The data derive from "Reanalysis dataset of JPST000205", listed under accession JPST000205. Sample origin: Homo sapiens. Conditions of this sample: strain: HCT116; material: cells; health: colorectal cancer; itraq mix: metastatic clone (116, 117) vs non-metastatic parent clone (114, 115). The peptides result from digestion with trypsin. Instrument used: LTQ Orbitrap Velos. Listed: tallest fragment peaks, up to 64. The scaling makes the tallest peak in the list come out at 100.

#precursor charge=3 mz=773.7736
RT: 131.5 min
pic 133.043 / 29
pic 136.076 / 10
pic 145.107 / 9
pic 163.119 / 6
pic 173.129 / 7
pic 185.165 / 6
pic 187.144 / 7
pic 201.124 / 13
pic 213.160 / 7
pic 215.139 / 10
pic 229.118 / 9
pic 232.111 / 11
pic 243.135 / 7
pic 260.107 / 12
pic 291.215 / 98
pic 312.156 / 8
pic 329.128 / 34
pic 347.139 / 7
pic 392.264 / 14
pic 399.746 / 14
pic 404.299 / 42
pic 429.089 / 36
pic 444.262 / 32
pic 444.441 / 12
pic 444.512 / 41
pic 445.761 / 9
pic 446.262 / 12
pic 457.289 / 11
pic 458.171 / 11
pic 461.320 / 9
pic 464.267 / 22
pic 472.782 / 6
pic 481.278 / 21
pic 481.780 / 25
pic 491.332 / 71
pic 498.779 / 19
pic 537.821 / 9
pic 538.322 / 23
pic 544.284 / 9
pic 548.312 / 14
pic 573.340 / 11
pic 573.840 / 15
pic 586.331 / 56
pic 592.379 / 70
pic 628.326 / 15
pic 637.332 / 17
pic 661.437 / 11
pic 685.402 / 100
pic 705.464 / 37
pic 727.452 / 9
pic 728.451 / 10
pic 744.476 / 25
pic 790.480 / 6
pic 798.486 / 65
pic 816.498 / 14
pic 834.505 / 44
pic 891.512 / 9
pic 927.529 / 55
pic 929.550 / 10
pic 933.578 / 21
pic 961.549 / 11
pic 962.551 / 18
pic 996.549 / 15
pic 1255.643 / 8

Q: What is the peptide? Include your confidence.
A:
- [+144.1021]-LQAEVLEC[+57.0215]VSLVELTSLK[+144.1021]	0.99

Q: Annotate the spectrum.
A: 685.402 b5; 291.215 y1; 491.332 y3; 592.379 y4; 798.486 b6; 586.331 b4; 927.529 b7; 834.505 y6; 404.299 y2; 705.464 y5; 329.128 internal C[+57.0215]VS-18; 133.043 C(cam) immonium; 933.578 y7; 816.498 y6-18; 201.124 internal SL; 260.107 internal C[+57.0215]V; 457.289 b3; 232.111 internal C[+57.0215]V-28; 215.139 internal LT; 229.118 internal EV; 1255.643 b10-18; 243.135 internal LE; 213.160 internal VL; 187.144 internal LT-28; 347.139 internal C[+57.0215]VS; 173.129 internal SL-28; 185.165 internal VL-28